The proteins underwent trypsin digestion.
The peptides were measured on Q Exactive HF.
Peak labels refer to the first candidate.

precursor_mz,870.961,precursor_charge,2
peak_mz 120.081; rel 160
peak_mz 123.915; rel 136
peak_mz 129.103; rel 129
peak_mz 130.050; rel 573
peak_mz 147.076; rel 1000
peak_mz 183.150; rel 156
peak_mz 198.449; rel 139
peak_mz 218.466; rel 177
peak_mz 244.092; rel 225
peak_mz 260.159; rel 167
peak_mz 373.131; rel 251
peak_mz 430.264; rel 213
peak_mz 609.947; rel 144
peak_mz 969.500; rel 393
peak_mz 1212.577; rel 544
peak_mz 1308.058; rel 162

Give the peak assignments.
y(1) = 147.076 | y(2) = 260.159 | y(4) = 430.264 | b(2) = 244.092 | b(3) = 373.131 | b(8) = 969.500 | b(10) = 1212.577 | y(1)-NH3 = 130.050

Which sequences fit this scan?
1) NEELIRVDQDVLGLQ - 99%

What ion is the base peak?
The peak at m/z 147.076 is assigned to y(1), which represents the last residue (Q), charge 1+.

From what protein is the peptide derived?
Probable alpha-galactosidase A (aglA, Q4WVZ3, Aspergillus fumigatus), residues 308 to 322.